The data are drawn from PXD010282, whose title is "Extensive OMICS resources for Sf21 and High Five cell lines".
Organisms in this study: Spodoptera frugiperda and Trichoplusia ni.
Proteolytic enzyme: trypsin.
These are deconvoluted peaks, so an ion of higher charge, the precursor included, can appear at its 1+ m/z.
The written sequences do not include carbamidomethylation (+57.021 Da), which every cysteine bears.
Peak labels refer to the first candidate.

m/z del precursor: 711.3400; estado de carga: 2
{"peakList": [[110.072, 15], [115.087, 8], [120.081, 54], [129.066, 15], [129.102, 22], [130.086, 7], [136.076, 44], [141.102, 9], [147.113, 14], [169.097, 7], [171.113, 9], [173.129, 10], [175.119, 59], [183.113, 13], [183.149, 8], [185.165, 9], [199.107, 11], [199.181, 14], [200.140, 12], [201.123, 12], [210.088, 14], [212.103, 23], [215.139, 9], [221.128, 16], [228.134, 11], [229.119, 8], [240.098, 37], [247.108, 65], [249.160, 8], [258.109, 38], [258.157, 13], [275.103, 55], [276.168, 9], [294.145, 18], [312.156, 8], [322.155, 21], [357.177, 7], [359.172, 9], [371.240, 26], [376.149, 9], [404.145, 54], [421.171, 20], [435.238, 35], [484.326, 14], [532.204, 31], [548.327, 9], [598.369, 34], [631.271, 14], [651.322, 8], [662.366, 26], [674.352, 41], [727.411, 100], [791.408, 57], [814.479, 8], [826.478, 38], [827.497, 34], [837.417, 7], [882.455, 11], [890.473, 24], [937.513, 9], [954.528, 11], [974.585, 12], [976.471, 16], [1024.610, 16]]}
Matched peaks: 136.076 -> imm(Y), 175.119 -> y1, 247.108 -> a2, 258.157 -> y2-CH4SO, 275.103 -> b2, 322.155 -> y2, 357.177 -> internal-EQV, 371.240 -> y3-CH4SO, 376.149 -> a3, 404.145 -> b3, 421.171 -> internal-YEQ, 435.238 -> y3, 484.326 -> y4-CH4SO, 532.204 -> b4, 548.327 -> y4, 598.369 -> y5-CH4SO, 631.271 -> b5, 662.366 -> y5, 727.411 -> y6-CH4SO, 791.408 -> y6, 826.478 -> y7-CH4SO, 890.473 -> y7
Call: [Gln->pyro-Glu]-QYEQVENIIM[Oxidation]R
Match probability: 99%
Other possibilities: none close
Precursor mass error: -0.2 ppm | Intensity explained: 54% | From protein: La protein homolog (LOC118273541, A0A2H1VAV5) | Species: Spodoptera frugiperda | Residues the ladder does not order: Q1-Y2